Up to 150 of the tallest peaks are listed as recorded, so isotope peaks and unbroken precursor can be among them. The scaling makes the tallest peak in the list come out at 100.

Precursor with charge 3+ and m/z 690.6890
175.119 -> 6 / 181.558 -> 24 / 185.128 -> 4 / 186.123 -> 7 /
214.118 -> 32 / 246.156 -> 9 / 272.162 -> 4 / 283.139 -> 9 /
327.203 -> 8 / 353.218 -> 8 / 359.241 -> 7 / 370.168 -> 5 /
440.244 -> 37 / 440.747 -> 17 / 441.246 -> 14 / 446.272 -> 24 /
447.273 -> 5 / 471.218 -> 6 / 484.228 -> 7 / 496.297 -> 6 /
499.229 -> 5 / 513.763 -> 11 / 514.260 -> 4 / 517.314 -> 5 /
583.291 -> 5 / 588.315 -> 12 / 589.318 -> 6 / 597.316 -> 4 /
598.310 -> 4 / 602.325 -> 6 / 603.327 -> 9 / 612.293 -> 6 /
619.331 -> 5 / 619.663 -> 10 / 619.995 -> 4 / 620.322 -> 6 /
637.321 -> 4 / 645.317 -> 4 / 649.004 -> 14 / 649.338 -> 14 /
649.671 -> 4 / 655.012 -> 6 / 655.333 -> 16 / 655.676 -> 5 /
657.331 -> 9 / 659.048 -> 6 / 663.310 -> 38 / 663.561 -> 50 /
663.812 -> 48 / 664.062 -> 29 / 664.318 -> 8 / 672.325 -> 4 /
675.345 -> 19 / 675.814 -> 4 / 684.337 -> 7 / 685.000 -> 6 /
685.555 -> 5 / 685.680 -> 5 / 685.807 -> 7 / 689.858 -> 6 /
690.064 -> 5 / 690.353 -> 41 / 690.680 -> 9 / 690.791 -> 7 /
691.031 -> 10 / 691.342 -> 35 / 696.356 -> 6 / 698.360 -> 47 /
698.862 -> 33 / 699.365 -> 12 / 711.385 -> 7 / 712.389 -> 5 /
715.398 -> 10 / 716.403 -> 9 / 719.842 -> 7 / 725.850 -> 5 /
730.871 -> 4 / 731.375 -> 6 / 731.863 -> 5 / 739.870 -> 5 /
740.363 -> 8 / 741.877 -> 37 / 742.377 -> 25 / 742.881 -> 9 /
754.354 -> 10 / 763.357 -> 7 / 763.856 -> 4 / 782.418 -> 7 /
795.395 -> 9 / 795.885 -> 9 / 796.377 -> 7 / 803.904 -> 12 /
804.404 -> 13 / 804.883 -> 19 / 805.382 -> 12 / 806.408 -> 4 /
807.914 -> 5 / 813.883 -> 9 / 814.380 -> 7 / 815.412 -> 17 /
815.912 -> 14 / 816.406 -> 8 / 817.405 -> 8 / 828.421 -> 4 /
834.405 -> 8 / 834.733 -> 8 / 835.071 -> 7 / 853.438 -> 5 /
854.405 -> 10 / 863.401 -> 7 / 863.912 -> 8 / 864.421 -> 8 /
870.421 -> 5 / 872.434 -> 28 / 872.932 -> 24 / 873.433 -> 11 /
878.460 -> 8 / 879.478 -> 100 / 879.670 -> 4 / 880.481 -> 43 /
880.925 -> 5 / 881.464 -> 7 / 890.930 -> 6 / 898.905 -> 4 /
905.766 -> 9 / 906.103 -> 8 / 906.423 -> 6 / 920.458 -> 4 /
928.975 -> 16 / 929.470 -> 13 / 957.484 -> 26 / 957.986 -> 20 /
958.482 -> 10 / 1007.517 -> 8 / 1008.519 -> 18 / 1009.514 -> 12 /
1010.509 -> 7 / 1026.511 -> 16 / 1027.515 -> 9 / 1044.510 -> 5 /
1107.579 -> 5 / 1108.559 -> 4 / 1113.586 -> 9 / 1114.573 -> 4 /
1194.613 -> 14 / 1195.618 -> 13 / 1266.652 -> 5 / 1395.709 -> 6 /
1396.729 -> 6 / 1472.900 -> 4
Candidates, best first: {"[+57.0215]-VGLNFSPGQSFPASQAHLR": "55%"}
Neutral mass: 2069.045 Da
Labelled peaks: 175.119 [y1]; 186.123 [a2]; 214.118 [b2]; 283.139 [int. PGQ]; 327.203 [b3]; 440.244 [y8(2+)]; 440.747 [y8(2+) 13C]; 441.246 [y8(2+) 13C2]; 496.297 [y4]; 588.315 [b5]; 589.318 [b5 13C]; 657.331 [b6-18]; 675.345 [b6]; 698.360 [y13(2+)]; 698.862 [y13(2+) 13C]; 699.365 [y13(2+) 13C2]; 711.385 [y6]; 712.389 [y6 13C]; 741.877 [y14(2+)]; 742.377 [y14(2+) 13C]; 742.881 [y14(2+) 13C2]; 782.418 [y7]; 806.408 [y15-18(2+)]; 815.412 [y15(2+)]; 815.912 [y15(2+) 13C]; 863.912 [y16-17(2+)]; 864.421 [y16-17(2+) 13C]; 872.434 [y16(2+)]; 872.932 [y16(2+) 13C]; 873.433 [y16(2+) 13C2]; 879.478 [y8]; 880.481 [y8 13C]; 920.458 [y17-17(2+)]; 928.975 [y17(2+)]; 929.470 [y17(2+) 13C]; 957.484 [b9]; 958.482 [b9 13C]; 1044.510 [b10]; 1113.586 [y10]; 1395.709 [y13]

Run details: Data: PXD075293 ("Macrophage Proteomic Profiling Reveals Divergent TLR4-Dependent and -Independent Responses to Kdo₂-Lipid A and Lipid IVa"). The sample is from Mus musculus. Immortalized mouse bone-marrow-derived macrophages were stimulated with hexa-acylated Kdo2-lipid A or tetra-acylated lipid IVa extracellularly, by transfection, or by Pam3CSK4 priming followed by transfection (non-canonical inflammasome stimulation), and profiled by label-free proteomics. These runs are a pilot comparing acyloxyacyl hydrolase (AOAH) knockout and wild-type macrophages under double stimulation with Kdo2-lipid A. Experimental condition: strain: immortalized bone-marrow-derived macrophages (iBMDM); material: cells; genotype: wild type; treatment: Pam3CSK4 priming then transfected Kdo2-lipid A (double stimulation); time: 6 h priming then 24 h transfection. Enzymatic digestion was performed using trypsin. Instrument: LTQ Orbitrap Elite (fragmentation by HCD).